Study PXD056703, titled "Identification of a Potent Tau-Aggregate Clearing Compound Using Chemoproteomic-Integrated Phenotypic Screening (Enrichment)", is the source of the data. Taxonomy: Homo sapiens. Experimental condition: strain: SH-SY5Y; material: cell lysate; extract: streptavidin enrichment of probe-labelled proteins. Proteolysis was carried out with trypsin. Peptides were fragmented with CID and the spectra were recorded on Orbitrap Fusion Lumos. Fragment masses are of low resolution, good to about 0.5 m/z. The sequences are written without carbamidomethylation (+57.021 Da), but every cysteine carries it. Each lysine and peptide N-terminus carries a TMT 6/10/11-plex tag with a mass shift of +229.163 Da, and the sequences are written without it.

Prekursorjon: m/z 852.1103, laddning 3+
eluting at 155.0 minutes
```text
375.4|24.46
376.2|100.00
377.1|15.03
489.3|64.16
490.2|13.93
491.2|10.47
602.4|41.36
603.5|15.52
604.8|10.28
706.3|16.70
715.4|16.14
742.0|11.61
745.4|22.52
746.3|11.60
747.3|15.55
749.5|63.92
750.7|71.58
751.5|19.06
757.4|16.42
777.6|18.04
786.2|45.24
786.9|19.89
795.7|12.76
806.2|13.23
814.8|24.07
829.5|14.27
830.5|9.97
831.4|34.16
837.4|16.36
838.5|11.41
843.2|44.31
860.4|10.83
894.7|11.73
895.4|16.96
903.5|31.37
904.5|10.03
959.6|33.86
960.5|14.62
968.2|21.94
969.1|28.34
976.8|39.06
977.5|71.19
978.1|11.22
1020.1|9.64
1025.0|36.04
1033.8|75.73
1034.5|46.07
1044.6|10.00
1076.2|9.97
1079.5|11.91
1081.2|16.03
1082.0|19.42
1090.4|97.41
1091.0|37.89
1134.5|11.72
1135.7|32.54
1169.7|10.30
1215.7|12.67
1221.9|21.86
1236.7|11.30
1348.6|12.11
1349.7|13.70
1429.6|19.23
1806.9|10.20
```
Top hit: unidentified
Observed mass: 2553.309 Da